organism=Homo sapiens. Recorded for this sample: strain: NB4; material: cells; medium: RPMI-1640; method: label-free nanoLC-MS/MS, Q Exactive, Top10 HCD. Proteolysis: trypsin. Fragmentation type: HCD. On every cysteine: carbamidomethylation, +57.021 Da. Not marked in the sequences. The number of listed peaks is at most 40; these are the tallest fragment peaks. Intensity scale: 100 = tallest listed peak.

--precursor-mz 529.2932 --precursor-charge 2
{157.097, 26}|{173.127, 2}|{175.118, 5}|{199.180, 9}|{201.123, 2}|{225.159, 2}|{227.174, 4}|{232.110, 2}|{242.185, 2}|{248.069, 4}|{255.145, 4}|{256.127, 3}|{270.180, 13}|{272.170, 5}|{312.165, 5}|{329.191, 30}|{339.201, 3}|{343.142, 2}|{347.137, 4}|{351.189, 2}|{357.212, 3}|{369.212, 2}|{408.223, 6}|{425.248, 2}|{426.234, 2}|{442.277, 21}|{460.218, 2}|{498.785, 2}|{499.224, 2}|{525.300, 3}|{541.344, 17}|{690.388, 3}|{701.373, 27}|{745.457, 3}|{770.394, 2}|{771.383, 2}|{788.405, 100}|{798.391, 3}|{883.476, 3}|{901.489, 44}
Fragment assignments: 175.118 y1, 272.170 y2, 329.191 y3, 442.277 y4, 541.344 y5, 701.373 y6, 351.189 y6^2+, 788.405 y7, 901.489 y8, 157.097 b1, 270.180 b2, 357.212 b3, 255.145 y2-17, 312.165 y3-17, 425.248 y4-17, 770.394 y7-18, 771.383 y7-17, 339.201 b3-18, 242.185 a2, 173.127 internal LS-28, 201.123 internal LS, 248.069 internal SC, 347.137 internal SCV, 460.218 internal LSCV
Sequence: [Carbamyl]-LLSCVLGPR
Confidence: 0.99
Formula: C45H80N14O13S | Calculated monoisotopic mass: 1056.5750 Da | Explained intensity: 86% | From protein: Phosphatidylserine lipase ABHD16A (ABHD16A, O95870) | Protein positions: 4-12 | Residues whose order the peaks leave open: none